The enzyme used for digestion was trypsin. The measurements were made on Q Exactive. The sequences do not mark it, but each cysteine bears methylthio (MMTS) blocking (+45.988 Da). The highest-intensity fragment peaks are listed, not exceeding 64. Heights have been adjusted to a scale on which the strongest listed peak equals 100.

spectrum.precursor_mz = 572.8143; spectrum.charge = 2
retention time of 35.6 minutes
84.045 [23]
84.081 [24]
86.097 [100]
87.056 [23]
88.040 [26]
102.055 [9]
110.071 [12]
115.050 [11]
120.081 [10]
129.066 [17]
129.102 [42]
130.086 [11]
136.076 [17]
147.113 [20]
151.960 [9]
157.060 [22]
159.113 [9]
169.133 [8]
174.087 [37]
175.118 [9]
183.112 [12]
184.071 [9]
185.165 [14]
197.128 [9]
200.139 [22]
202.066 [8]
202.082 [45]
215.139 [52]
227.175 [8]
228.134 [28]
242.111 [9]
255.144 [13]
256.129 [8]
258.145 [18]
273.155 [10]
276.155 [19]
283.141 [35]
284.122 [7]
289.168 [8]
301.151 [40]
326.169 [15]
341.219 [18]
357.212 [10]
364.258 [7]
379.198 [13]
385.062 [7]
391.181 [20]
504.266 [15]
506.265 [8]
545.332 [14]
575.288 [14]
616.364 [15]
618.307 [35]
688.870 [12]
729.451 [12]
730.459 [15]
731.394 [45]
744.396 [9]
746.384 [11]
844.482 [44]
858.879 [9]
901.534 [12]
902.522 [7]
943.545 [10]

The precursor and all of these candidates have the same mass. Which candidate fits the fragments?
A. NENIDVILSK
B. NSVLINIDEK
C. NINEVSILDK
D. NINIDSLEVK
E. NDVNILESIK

The answer is NSVLINIDEK, option B. Matching the b and y ions to the spectrum gives 2 for A, 10 for B, 2 for C, 2 for D and 1 for E.

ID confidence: 0.99
Peak identities:
86.097,immonium L/I
202.082,b2
731.394,y6
844.482,y7
129.102,y1-H2O
301.151,b3
174.087,a2
283.141,b3-H2O
618.307,y5
228.134,int IN
88.040,immonium D
84.081,immonium K-NH3
87.056,a1
84.045,immonium E-H2O
200.139,int IN-CO
147.113,y1
391.181,y3
276.155,y2
258.145,y2-H2O
341.219,int LIN
504.266,y4
130.086,y1-NH3
273.155,a3
943.545,y8
102.055,immonium E
184.071,b2-H2O
227.175,int LI
284.122,b3-NH3